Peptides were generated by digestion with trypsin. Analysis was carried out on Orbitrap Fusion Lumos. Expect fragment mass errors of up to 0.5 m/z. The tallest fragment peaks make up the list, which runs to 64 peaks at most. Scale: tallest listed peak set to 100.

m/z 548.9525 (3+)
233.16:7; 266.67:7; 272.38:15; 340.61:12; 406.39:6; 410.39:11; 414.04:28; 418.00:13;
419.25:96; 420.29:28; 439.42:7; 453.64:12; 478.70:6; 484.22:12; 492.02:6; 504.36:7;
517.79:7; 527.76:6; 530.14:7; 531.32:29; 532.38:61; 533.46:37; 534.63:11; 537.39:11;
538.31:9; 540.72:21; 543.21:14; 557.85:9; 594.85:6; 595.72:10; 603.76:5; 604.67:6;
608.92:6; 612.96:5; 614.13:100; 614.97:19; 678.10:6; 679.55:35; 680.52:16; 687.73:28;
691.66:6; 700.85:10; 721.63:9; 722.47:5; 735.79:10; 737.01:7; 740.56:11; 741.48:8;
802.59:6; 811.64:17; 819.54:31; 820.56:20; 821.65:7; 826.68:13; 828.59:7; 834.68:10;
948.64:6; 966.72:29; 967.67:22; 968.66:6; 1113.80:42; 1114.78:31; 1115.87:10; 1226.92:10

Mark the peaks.
y_2 272.38, y_3 419.25, y_4 532.38, y_5 679.55, y_5^2+ 340.61, y_6 826.68, y_6^2+ 414.04, y_7^2+ 478.70, b_8 819.54, b_8^2+ 410.39, b_9 966.72, b_9^2+ 484.22, b_10 1113.80, b_11 1226.92, b_11^2+ 614.13, b_12^2+ 687.73, y_13-H2O^2+ 740.56, b_9-H2O 948.64, precursor-H2O^3+ 543.21, y_3 isotope 420.29, y_5 isotope 680.52, b_8 isotope 820.56, b_9 isotope 967.67, b_10 isotope 1114.78

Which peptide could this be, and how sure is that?
FGSVADLEFFLFPR
Assignment confidence: 99%

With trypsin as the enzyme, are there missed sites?
Count: 0.

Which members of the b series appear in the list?
b8, b9, b10, b11 and b12.

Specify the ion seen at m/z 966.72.
m/z 966.72 is assigned as b_9, that is, the first 9 residues (FGSVADLEF), charge 1+.